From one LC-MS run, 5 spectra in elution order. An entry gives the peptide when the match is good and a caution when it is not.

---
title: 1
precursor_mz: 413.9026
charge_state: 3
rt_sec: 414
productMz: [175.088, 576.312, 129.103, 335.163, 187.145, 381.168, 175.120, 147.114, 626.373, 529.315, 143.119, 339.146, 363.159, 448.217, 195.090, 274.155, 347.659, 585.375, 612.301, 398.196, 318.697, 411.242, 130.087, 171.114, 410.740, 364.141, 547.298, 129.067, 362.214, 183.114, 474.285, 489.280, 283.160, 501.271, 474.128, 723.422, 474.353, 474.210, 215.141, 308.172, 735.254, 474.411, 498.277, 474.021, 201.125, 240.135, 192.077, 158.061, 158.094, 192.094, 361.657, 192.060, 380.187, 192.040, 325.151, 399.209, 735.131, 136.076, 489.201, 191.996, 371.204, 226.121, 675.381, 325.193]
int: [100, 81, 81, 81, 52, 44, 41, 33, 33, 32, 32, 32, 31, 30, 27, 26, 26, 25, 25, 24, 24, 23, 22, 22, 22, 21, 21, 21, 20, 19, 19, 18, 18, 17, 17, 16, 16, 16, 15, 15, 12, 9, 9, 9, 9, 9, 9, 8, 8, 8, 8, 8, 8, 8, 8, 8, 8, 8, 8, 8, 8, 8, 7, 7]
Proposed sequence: HGIKEVSGERK
Confidence: 99%
Modified residues: none | Intensity explained: 24% | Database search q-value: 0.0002 | From protein: Structure-specific endonuclease subunit SLX4 (SLX4, Q8IY92) | Residues: 65-75 | Measured neutral mass: 1238.686 Da
Peak identities: 147.114 is y1; 489.280 is y4; 576.312 is y5; 675.381 is y6; 195.090 is b2; 308.172 is b3; 283.160 is b5(2+); 547.298 is b10(2+); 129.103 is y1-H2O; 130.087 is y1-NH3; 274.155 is b5-H2O(2+)

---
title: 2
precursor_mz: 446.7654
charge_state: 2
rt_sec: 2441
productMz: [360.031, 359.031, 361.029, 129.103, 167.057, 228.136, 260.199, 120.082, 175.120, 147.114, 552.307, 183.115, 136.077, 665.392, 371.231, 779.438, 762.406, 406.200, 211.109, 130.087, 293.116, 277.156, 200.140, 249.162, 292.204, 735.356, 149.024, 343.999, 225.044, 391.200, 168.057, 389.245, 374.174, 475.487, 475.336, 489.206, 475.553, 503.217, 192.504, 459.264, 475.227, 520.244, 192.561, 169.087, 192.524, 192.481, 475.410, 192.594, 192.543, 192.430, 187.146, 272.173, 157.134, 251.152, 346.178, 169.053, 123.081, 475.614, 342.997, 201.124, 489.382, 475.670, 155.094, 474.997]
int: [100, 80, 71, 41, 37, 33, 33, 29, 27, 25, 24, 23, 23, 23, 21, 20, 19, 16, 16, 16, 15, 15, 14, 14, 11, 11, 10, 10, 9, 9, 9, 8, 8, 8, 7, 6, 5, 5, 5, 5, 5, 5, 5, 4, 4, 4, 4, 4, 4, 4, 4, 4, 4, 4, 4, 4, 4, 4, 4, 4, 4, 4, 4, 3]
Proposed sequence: LNLYELK
Confidence: 95%
Modified residues: none | Intensity explained: 36% | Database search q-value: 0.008 | From protein: Proteasome subunit beta type-3 (PSMB3, P49720) | Residues: 71-77 | Measured neutral mass: 891.516 Da
Peak identities: 147.114 is y1; 260.199 is y2; 389.245 is y3; 552.307 is y4; 665.392 is y5; 779.438 is y6; 228.136 is b2; 129.103 is y1-H2O; 130.087 is y1-NH3; 371.231 is y3-H2O; 762.406 is y6-NH3; 211.109 is b2-NH3; 200.140 is a2; 391.200 is int(NLY); 406.200 is int(LYE); 520.244 is int(NLYE); 136.077 is imm(Y)

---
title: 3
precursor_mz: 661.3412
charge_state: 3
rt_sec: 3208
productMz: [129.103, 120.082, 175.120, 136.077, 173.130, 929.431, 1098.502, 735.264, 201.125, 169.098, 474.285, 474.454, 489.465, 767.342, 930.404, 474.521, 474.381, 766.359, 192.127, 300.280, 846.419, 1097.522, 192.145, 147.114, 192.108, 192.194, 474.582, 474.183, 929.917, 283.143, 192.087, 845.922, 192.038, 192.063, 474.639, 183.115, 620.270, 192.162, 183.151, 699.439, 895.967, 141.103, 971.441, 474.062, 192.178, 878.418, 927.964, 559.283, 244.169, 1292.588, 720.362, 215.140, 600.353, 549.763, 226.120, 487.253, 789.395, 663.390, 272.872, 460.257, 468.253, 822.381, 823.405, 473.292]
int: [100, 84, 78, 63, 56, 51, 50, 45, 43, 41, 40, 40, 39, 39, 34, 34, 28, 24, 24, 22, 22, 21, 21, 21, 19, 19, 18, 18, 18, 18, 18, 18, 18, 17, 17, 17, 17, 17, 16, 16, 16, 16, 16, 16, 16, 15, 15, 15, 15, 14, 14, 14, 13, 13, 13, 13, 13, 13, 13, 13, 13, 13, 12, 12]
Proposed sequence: no reliable match
Measured neutral mass: 1981.002 Da

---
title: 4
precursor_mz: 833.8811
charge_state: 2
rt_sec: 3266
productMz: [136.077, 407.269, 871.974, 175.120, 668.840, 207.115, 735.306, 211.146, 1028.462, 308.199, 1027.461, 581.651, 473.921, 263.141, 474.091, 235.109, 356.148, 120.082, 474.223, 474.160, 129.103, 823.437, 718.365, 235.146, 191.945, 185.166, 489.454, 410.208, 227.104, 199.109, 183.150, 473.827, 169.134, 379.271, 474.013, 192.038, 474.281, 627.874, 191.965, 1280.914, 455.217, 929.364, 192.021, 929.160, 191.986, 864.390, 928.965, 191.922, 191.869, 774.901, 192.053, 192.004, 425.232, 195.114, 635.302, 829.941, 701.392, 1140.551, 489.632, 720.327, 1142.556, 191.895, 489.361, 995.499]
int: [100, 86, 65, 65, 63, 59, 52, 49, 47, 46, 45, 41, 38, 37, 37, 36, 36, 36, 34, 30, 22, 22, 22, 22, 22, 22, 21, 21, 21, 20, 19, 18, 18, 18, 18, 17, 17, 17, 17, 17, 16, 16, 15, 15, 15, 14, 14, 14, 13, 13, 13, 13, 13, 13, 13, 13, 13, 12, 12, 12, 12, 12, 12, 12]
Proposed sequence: no peptide assigned
Measured neutral mass: 1665.748 Da

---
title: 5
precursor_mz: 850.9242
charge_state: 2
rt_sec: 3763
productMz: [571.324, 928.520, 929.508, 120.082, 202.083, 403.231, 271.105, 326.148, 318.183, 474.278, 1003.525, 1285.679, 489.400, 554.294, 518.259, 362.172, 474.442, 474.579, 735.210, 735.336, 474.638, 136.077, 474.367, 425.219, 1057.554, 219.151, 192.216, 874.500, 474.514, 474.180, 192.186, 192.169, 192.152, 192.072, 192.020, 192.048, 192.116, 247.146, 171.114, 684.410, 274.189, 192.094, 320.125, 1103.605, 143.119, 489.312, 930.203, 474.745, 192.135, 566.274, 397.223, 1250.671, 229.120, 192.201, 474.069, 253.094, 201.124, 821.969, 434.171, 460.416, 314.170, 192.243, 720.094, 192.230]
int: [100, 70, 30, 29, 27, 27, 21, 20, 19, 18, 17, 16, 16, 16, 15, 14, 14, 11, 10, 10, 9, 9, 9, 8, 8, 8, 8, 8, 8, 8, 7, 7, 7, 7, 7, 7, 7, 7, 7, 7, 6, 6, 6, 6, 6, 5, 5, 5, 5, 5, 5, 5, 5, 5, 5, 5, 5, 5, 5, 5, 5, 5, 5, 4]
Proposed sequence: unassigned
Measured neutral mass: 1699.834 Da

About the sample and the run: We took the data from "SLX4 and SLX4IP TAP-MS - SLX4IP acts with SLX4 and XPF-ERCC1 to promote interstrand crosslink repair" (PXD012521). The analysed material came from Homo sapiens. Recorded for this sample: strain: HEK293T; material: cells; treatment: untreated; extract: tandem affinity purification (streptavidin and S-protein beads). Enzyme used for proteolysis: trypsin. Instrument: Q Exactive; fragmentation: HCD.